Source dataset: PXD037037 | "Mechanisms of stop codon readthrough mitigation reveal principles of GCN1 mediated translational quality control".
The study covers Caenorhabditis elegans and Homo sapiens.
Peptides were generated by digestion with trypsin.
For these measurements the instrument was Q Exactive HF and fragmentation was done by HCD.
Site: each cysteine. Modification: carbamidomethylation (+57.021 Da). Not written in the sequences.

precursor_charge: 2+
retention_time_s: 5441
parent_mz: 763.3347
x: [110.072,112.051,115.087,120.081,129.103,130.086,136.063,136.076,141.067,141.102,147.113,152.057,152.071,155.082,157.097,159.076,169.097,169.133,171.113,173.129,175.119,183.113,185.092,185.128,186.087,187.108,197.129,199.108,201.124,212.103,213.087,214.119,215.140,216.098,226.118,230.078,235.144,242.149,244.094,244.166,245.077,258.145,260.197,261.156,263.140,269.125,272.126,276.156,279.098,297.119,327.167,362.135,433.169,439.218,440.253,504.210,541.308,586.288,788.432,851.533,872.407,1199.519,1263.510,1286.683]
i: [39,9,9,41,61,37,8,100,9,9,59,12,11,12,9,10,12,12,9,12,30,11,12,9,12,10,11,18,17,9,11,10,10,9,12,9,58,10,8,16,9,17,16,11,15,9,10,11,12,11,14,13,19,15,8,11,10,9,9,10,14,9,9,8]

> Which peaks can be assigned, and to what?
y1	147.11
y2	276.16
y3	439.22
y4	586.29
y7	872.41
y10	1263.51
b2	263.14
y1-H2O	129.10
y1-NH3	130.09
y2-H2O	258.15
y10-CH4SO	1199.52
a2	235.14
immonium F	120.08
immonium Y	136.08

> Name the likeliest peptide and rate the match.
VYDEM[Oxidation]ANTFYEK
Certainty: almost certain